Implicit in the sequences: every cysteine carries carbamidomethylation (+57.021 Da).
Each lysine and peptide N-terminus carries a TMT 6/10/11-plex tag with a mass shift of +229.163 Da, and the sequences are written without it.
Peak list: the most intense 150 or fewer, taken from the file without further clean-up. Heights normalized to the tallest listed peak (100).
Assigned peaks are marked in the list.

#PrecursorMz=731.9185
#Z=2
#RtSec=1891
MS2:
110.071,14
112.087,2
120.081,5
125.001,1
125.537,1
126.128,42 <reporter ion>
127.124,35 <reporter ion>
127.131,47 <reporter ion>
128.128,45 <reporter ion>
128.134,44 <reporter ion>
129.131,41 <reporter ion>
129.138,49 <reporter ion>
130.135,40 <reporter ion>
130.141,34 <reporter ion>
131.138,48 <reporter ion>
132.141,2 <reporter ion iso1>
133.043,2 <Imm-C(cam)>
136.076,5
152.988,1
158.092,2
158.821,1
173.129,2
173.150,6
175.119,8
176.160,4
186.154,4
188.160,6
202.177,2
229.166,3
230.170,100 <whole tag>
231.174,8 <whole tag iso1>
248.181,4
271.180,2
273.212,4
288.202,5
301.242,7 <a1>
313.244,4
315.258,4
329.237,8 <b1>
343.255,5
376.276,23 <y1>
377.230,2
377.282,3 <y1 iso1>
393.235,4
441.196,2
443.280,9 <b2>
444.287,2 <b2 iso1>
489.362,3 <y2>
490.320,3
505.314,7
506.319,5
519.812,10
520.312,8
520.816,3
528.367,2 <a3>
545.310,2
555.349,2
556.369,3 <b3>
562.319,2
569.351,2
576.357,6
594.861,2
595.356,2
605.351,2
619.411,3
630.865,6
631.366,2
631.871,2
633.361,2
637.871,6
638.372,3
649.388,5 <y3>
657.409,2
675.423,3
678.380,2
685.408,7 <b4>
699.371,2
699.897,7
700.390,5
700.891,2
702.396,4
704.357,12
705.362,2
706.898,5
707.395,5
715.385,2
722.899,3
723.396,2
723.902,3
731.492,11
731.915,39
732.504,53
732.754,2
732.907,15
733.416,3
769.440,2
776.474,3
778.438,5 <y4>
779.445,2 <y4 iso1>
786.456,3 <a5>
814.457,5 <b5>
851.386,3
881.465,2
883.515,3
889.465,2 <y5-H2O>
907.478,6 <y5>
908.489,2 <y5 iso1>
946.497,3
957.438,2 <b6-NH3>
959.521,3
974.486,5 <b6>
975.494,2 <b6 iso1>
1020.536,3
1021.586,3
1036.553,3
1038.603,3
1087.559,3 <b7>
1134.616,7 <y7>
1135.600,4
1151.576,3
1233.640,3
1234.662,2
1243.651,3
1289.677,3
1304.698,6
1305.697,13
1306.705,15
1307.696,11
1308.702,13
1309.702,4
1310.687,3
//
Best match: VNLEECLK
Confidence: secure
Other possibilities: -
Modified residues: only the fixed ones; Calculated mass: 1461.8267 Da; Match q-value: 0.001; Protein: Desmocollin-1 (DSC1, Q08554)

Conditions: Species sampled: Homo sapiens. The study characterizes the vitreous proteome and phosphoproteome of patients with idiopathic epiretinal membrane, compared with patients with idiopathic macular hole as controls, to find fibrosis-related biomarkers and therapeutic targets. Samples were TMT-labelled and pooled, with parallel reaction monitoring used for verification. Recorded for this sample: material: vitreous humor. The digesting enzyme was trypsin. The mass spectrometer used was Orbitrap Exploris 480, with HCD as the fragmentation method.